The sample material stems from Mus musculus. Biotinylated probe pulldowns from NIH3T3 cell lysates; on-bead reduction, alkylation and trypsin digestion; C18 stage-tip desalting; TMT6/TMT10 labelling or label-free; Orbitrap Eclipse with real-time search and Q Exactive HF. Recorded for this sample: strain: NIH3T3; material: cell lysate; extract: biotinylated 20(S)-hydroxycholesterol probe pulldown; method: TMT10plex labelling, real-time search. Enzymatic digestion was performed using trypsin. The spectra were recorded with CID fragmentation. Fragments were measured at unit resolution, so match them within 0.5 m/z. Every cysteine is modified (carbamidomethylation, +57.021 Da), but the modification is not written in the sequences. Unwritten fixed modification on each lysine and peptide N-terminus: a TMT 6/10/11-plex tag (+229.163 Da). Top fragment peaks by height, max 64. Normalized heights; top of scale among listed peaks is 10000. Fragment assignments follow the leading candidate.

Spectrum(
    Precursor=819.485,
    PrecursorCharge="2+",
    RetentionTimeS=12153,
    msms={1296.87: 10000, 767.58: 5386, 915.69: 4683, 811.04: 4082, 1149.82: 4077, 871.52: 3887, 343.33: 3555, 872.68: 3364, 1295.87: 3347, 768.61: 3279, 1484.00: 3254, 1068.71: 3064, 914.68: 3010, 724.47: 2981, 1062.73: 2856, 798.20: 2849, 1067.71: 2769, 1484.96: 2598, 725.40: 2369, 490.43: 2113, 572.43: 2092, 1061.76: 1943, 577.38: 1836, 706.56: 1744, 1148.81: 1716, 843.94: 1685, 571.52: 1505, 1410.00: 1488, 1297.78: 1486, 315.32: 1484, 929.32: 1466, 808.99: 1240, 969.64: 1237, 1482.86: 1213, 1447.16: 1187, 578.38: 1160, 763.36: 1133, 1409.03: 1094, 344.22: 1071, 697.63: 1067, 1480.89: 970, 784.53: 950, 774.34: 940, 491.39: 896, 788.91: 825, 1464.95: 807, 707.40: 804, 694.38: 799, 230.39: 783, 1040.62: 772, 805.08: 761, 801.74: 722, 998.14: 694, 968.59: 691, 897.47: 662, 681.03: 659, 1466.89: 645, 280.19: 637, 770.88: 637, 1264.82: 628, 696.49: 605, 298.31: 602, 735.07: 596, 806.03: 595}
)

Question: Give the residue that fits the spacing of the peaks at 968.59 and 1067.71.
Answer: The two peaks differ by 99.12; this matches valine (V), residue mass 99.07.

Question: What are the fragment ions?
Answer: 315.32 (a1) | 343.33 (b1) | 490.43 (b2) | 491.39 (b2 isotope) | 571.52 (y5) | 577.38 (b3) | 696.49 (a4) | 706.56 (b4-H2O) | 707.40 (b4-H2O isotope) | 724.47 (b4) | 767.58 (y7) | 768.61 (y7 isotope) | 871.52 (b5) | 897.47 (y8-NH3) | 914.68 (y8) | 968.59 (b6) | 1061.76 (y9) | 1067.71 (b7) | 1148.81 (y10) | 1295.87 (y11)

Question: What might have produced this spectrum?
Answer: IFSFFPVPVTVR
Confidence: 99%

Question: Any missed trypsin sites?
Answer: Missed sites: 0.

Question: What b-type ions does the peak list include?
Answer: b1, b2, b3, b4, b5, b6 and b7.